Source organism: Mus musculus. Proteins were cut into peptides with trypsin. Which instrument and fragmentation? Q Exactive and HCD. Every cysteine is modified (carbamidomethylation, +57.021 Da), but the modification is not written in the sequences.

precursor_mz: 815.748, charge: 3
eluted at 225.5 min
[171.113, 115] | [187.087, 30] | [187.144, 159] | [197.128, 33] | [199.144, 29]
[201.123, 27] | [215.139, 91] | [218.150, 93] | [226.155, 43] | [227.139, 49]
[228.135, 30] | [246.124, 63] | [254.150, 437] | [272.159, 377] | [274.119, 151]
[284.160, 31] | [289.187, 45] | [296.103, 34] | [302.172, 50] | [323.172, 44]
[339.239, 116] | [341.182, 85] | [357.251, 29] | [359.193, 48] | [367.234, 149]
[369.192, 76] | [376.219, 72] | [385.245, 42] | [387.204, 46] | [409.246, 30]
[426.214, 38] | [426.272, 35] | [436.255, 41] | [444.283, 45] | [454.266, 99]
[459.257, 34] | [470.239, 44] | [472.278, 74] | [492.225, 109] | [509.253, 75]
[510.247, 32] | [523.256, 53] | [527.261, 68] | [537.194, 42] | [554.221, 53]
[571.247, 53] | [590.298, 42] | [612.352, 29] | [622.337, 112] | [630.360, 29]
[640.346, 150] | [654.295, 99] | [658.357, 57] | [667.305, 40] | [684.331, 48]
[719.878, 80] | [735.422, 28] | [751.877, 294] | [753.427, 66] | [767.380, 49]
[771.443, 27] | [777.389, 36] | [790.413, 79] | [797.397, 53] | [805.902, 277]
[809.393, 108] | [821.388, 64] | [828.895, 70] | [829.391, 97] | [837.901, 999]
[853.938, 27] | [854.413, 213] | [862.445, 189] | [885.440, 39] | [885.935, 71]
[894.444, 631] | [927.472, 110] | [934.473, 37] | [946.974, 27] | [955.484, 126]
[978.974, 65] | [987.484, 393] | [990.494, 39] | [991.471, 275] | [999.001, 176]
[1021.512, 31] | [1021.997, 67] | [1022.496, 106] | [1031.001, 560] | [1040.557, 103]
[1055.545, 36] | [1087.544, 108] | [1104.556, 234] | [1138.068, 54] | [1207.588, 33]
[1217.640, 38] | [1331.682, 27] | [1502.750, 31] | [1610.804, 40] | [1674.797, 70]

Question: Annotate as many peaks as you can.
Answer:
| m/z | ion |
|---|---|
| 218.15 | y2 +AK |
| 289.19 | y3 +A |
| 376.22 | y4 +S |
| 523.26 | y5 +M(ox) |
| 654.30 | y6 +M |
| 767.38 | y7 +I |
| 854.41 | y8 +S |
| 991.47 | y9 +H |
| 1104.56 | y10 +L |
| 1217.64 | y11 +I |
| 1331.68 | y12 +N |
| 1502.75 | y14 +GN |
| 751.88 | y14(2+) |
| 809.39 | y15(2+) +D |
| 1674.80 | y16 +G |
| 837.90 | y16(2+) |
| 894.44 | y17(2+) +I |
| 987.48 | y18(2+) +W |
| 1031.00 | y19(2+) +S |
| 1087.54 | y20(2+) +L |
| 1138.07 | y21(2+) +T |
| 171.11 | b2 +GL |
| 272.16 | b3 +T |
| 385.25 | b4 +L |
| 472.28 | b5 +S |
| 658.36 | b6 +W |
| 771.44 | b7 +I |
| 201.12 | y2-NH3 |
| 359.19 | y4-NH3 |
| 459.26 | y5-CH4SO |
| 590.30 | y6-CH4SO |
| 790.41 | y8-CH4SO |
| 927.47 | y9-CH4SO |
| 1040.56 | y10-CH4SO |
| 719.88 | y14-CH4SO(2+) |
| 777.39 | y15-CH4SO(2+) |
| 1610.80 | y16-CH4SO |
| 805.90 | y16-CH4SO(2+) |
| 828.90 | y16-H2O(2+) |
| 829.39 | y16-NH3(2+) |
| 862.45 | y17-CH4SO(2+) |
| 885.44 | y17-H2O(2+) |
| 885.94 | y17-NH3(2+) |
| 955.48 | y18-CH4SO(2+) |
| 978.97 | y18-NH3(2+) |
| 999.00 | y19-CH4SO(2+) |
| 1022.00 | y19-H2O(2+) |
| 1022.50 | y19-NH3(2+) |
| 1055.55 | y20-CH4SO(2+) |
| 254.15 | b3-H2O |
| 367.23 | b4-H2O |
| 454.27 | b5-H2O |
| 640.35 | b6-H2O |
| 753.43 | b7-H2O |
| 357.25 | a4 |
| 444.28 | a5 |
| 630.36 | a6 |
| 187.14 | int(LT-CO) |
| 197.13 | int(LT-H2O) |
| 215.14 | int(LT) |
| 228.14 | int(NI) |
| 246.12 | int(SW-CO) |
| 274.12 | int(SW) |
| 284.16 | int(TLS-H2O) |
| 302.17 | int(TLS) |
| 369.19 | int(LSW-H2O) |
| 387.20 | int(LSW) |

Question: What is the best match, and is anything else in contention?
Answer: GLTLSWIGDGNNILHSIMM(ox)SAAK
Assignment confidence: probable, 95%
Alternatives: none close

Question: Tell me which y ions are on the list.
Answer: y2, y3, y4, y5, y6, y7, y8, y9, y10, y11, y12, y14, y15, y16, y17, y18, y19, y20 and y21.

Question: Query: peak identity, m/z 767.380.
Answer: Peak m/z 767.380 -> y7: the last 7 residues (IMMSAAK), charge 1+.